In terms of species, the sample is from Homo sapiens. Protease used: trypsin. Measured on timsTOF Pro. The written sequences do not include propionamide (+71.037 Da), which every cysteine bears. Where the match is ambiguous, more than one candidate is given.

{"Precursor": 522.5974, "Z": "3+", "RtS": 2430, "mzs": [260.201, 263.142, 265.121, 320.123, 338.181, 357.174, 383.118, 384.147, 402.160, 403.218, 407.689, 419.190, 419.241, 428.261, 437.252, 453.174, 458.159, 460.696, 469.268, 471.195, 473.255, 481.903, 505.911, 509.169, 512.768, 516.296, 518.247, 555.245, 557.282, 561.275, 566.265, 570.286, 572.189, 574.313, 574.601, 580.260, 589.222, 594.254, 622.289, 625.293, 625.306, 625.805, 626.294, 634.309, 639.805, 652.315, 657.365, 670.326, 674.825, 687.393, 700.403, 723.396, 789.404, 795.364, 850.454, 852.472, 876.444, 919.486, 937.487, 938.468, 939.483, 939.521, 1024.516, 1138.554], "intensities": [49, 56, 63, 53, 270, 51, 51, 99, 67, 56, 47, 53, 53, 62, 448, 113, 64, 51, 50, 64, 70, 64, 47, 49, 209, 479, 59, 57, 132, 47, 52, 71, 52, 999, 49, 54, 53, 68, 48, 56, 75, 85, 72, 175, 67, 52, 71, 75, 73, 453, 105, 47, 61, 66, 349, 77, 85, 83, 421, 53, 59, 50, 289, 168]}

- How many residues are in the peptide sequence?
  A total of 13 residues.

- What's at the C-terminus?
  R (arginine).

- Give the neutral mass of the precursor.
  1564.770 Da. Working: subtract the proton mass 1.00728 from the m/z, then multiply by 3.

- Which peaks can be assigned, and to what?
  338.181 y2, 437.252 y3, 574.313 y4, 687.393 y5, 850.454 y6, 937.487 y7, 1024.516 y8, 512.768 y8^2+, 1138.554 y9, 634.309 y10^2+, 419.241 y3-18, 557.282 y4-17, 919.486 y7-18, 561.275 y9-17^2+, 625.306 y10-18^2+, 625.805 y10-17^2+, 402.160 AENS internal

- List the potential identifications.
  * NLAENSSYIHVYR [99%]

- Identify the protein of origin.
  Protein kinase C and casein kinase substrate in neurons protein 1 (PACSIN1, Q9BY11), residues 257 to 269.

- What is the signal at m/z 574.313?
  Peak at m/z 574.313, assigned y4: the last 4 residues (HVYR), charge 1+.